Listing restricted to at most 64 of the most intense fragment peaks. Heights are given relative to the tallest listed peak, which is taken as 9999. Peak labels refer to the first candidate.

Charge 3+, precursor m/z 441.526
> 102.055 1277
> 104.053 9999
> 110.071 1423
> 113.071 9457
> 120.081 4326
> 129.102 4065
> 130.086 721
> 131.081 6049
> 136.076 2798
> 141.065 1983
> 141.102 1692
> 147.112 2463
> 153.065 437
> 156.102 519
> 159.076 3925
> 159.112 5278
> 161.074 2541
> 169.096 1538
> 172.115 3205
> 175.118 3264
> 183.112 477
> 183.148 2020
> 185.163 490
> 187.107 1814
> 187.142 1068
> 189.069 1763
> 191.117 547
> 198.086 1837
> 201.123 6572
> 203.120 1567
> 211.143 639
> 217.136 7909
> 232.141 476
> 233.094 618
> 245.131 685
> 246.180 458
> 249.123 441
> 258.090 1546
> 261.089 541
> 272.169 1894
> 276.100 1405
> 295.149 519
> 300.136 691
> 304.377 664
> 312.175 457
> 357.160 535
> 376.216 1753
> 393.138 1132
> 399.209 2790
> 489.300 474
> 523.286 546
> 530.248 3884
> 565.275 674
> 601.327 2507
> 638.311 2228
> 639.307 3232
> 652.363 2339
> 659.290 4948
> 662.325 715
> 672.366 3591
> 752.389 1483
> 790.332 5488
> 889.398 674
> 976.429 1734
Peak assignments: 104.05 (imm(M)), 131.08 (a2), 790.33 (y6), 659.29 (y5), 159.08 (b2), 530.25 (y4), 175.12 (y1), 399.21 (y3), 141.07 (b2-H2O), 198.09 (b3-H2O), 976.43 (y8), 258.09 (internal-GMS-H2O), 110.07 (imm(H)), 276.10 (internal-GMS), 102.06 (imm(E)), 889.40 (y7), 295.15 (y2-NH3), 312.18 (y2)
Call: GTGMSVMEMSHR
Conf.: 0.99
Calculated monoisotopic mass: 1321.5577 Da | Share of listed intensity explained: 37% | Measured neutral mass: 1321.556 Da | Order taken from the database: G1-T2, G3-M4

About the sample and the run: Organism of origin: Prorocentrum donghaiense. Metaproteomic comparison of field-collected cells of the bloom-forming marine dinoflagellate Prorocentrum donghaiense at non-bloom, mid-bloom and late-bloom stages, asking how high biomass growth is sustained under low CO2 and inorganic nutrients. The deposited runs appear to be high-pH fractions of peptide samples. Sample conditions: material: cells (field phytoplankton); setting: coastal sea, dinoflagellate bloom area; extract: tryptic peptides, high-pH reversed-phase fraction. Cleaved with trypsin. Peptides were fragmented with HCD and the spectra were recorded on Q Exactive HF.